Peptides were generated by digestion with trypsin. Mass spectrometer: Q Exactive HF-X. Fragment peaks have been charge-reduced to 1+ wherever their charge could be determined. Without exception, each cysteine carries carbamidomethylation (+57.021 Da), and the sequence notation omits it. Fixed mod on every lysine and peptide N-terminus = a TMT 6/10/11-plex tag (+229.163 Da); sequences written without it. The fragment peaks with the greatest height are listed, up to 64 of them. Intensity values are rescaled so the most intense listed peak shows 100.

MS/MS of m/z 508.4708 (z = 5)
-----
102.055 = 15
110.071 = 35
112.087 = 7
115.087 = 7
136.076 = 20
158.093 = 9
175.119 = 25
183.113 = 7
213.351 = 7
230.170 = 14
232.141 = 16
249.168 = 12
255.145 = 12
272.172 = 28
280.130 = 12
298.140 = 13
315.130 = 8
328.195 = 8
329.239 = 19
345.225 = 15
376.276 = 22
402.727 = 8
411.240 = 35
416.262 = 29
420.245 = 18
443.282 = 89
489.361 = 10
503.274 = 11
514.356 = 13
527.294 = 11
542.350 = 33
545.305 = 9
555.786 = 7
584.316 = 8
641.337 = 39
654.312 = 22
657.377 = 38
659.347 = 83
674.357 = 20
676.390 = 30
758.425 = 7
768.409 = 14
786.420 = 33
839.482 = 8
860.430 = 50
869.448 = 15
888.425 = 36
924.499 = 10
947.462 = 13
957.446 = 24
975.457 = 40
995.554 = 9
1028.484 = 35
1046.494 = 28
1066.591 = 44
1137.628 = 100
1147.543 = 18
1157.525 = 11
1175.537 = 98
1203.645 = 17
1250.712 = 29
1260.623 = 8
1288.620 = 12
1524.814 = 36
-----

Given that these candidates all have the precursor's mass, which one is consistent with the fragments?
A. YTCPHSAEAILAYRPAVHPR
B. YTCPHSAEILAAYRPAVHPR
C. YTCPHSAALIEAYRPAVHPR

B: YTCPHSAEILAAYRPAVHPR. Matched b and y ions stand at 10 for A, 13 for B and 9 for C.

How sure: 0.99
Explained peaks: {"imm E": 102.06, "imm H": 110.07, "imm R-17": 112.09, "imm Y": 136.08, "y1-17": 158.09, "y1": 175.12, "tag ion": 230.17, "y2-17": 255.15, "y2": 272.17, "b3": 654.31, "y6": 676.39, "a5": 860.43, "b5": 888.43, "a6": 947.46, "b6-18": 957.45, "b6": 975.46, "y8": 995.55, "b7-18": 1028.48, "b7": 1046.49, "y9": 1066.59, "y10": 1137.63, "a8": 1147.54, "b8-18": 1157.53, "b8": 1175.54, "y11": 1250.71, "a9": 1260.62, "b9": 1288.62}